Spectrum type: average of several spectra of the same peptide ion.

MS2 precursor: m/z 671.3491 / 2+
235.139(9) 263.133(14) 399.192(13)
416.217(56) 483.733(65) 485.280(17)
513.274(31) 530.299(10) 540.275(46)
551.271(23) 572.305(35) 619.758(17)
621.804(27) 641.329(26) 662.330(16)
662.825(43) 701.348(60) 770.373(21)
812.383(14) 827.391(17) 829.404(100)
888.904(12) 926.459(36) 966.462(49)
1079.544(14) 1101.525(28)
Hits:
1. VYLHQEGVPGSR - 99%
Modifications: none; Calculated mass: 1340.6837 Da; Share of listed intensity explained: 89%; Cleavages seen: 8 of 11; Order taken from the database: P9-R12
Peak assignments:
235.139,a2
263.133,b2
399.192,y4-17
416.217,y4
483.733,y9(2+)
485.280,a4
513.274,b4
540.275,y10(2+)
572.305,y6
621.804,y11(2+)
641.329,b5
662.330,precursor-18(2+)
662.825,precursor-17(2+)
701.348,y7
770.373,b6
812.383,y8-17
827.391,b7
829.404,y8
926.459,b8
966.462,y9
1079.544,y10

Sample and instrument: Source species: Zea mays. Precursor fragmentation: CID.